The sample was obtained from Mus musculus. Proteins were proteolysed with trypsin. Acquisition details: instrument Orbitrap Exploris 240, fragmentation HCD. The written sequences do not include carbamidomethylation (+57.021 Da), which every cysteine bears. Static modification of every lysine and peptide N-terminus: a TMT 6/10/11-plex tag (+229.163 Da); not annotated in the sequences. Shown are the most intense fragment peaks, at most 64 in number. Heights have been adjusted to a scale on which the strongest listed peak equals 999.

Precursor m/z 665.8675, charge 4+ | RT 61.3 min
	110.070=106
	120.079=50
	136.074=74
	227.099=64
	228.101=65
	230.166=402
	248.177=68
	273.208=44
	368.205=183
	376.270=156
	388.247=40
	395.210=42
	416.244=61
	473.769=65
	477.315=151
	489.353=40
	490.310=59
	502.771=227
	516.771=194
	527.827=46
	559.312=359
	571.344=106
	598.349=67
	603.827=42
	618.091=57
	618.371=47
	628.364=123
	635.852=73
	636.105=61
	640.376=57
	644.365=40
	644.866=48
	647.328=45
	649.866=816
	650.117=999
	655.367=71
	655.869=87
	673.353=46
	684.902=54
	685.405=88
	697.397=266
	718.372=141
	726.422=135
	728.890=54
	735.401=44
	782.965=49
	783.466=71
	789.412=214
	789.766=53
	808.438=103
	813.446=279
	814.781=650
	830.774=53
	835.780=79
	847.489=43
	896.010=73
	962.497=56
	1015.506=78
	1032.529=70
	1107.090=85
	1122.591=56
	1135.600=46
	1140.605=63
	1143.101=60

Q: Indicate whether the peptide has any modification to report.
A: Yes, the peptide is modified: oxidation on M8.

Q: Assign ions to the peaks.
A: imm. Y (136.07), whole tag (230.17), b3++ (368.21), y1 (376.27), a1 (388.25), b4-NH3++ (395.21), b1 (416.24), y2 (477.32), b6++ (516.77), y5++ (527.83), y6++ (571.34), y7++ (628.36), y3 (640.38), prec-CH4SO++++ (649.87), prec-CH4SO++++ 13C (650.12), y8++ (684.90), y8++ 13C (685.41), y4 (697.40), b3-NH3 (718.37), b3 (735.40), b4-NH3 (789.41), b6-NH3 (1015.51), b6 (1032.53), b15++ (1143.10)

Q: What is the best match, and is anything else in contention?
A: WYRAPEIM(ox)LNSKGYTK 99%

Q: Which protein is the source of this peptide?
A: Mitogen-activated protein kinase 1 (Mapk1, P63085), residues 190 to 205 (shared; other genes: 2).

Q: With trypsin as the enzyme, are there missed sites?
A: The chain stayed uncut after R3 and K12, which makes 2.

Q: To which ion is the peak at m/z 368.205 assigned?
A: m/z 368.205, ion b3++, the first 3 residues (WYR), charge 2+.

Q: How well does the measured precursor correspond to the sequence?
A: Calculation gives m/z 665.8764, hence an error of -13.4 ppm.